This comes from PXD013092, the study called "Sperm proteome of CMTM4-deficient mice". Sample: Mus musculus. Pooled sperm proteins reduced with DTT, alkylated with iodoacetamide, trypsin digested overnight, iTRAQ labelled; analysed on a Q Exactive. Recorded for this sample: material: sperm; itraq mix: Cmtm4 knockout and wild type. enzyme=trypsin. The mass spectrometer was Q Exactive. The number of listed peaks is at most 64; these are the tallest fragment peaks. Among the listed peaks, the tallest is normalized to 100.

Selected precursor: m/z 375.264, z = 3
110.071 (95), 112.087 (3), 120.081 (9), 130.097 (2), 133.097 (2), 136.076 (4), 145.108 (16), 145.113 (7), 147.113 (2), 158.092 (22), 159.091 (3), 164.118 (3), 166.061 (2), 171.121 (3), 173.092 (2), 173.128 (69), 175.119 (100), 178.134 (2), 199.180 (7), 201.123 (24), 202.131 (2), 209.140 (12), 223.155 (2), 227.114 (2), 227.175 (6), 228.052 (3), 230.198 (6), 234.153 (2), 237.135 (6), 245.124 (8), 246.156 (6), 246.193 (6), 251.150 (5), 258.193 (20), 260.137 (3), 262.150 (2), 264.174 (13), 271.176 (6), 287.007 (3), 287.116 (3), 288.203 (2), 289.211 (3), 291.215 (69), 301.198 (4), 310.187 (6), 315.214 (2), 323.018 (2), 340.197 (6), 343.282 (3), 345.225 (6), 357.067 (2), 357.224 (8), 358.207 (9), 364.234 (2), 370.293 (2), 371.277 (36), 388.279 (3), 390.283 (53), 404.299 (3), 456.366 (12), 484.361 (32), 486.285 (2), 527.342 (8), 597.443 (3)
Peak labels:
- 291.215: y1 +K(itraq4)
- 390.283: y2 +V
- 527.342: y3 +H
- 264.174: y3++
- 258.193: b1 +(itraq4)-L
- 371.277: b2 +L
- 484.361: b3 +L
- 597.443: b4 +L
- 230.198: a1
- 343.282: a2
- 456.366: a3
- 199.180: internal LL-CO
- 209.140: internal HV-CO
- 223.155: internal LH-CO
- 227.175: internal LL
- 237.135: internal HV
- 251.150: internal LH
- 364.234: internal LLH
- 110.071: immonium H
- 145.108: cleaved tag
Match: (itraq4)-LLLLHVK(itraq4) (confidence 0.99)
Modifications: an iTRAQ 4-plex tag on the N-terminus and an iTRAQ 4-plex tag on K7
Monoisotopic mass: 1122.7732 Da
Explained intensity: 52%
Cleavages seen: 6 of 6
Observed mass: 1122.770 Da
Order not shown by the fragments: none